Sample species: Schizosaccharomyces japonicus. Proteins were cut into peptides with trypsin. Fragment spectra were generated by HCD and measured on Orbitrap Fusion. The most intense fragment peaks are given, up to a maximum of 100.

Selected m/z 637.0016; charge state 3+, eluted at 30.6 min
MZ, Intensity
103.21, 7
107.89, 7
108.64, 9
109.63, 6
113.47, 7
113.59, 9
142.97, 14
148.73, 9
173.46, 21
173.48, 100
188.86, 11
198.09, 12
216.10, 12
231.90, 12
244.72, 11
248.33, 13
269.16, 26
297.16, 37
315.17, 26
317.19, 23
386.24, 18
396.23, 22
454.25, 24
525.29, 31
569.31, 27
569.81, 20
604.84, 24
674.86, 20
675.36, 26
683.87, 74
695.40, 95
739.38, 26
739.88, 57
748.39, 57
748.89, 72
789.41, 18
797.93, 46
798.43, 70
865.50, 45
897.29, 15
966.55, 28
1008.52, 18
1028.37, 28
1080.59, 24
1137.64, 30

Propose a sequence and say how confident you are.
- GGTVVEGTAGNTGIGLAHAAR (confidence 0.99)

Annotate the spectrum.
y3 at 317.19, y4 at 454.25, y5 at 525.29, y7 at 695.40, y9 at 865.50, y10 at 966.55, y11 at 1080.59, y12++ at 569.31, y13++ at 604.84, y15++ at 683.87, y16++ at 748.39, y17++ at 797.93, b3 at 216.10, b4 at 315.17, y15-H2O++ at 674.86, y15-NH3++ at 675.36, y16-H2O++ at 739.38, y16-NH3++ at 739.88, y17-NH3++ at 789.41, b3-H2O at 198.09, b4-H2O at 297.16, b5-H2O at 396.23, y16++ isotope at 748.89, y17++ isotope at 798.43

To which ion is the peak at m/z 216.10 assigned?
mz=216.10; ion=b3; description=the first 3 residues (GGT), charge 1+